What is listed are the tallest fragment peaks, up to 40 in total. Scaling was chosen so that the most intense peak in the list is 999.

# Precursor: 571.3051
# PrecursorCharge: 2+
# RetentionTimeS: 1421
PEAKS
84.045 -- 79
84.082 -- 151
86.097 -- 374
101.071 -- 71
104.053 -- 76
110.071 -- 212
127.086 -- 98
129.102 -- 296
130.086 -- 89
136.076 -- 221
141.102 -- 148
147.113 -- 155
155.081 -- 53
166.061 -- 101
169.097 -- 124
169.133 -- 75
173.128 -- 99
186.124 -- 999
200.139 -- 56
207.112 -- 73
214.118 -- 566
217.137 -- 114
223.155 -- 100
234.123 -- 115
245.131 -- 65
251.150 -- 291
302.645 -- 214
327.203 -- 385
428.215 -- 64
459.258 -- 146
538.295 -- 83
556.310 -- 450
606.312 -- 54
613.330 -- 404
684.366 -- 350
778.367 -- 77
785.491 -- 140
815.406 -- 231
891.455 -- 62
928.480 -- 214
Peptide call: NVLMAGPPGTGK [99%]
PTMs: none
Chemical formula: C49H84N14O15S
Cleavages seen: 7 of 11
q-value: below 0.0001
From protein: ATPase family AAA domain containing protein (EmuJ_000242000, A0A087W1Y9)
Position in protein: 344-355
Taxon: Echinococcus multilocularis
Precursor neutral mass: 1140.596 Da
Order taken from the database: N1-V2, P8-G11
Labelled peaks: y1 = 147.11, y5 = 459.26, y6 = 556.31, y7 = 613.33, y8 = 684.37, y9 = 815.41, b2 = 214.12, b3 = 327.20, y1-18 = 129.10, y1-17 = 130.09, y6-18 = 538.30, a2 = 186.12, GP-28 internal = 127.09, GP internal = 155.08, LM-28 internal = 217.14, LM internal = 245.13, immonium K-17 = 84.08, immonium L/I = 86.10, immonium M = 104.05

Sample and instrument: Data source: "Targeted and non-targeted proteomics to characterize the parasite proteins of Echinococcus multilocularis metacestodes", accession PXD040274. Taxonomy: Echinococcus multilocularis. Recorded for this sample: material: metacestode vesicle tissue; method: nanoLC C18, Q Exactive, data-dependent label-free. Enzyme used for proteolysis: trypsin. Fragmentation by HCD.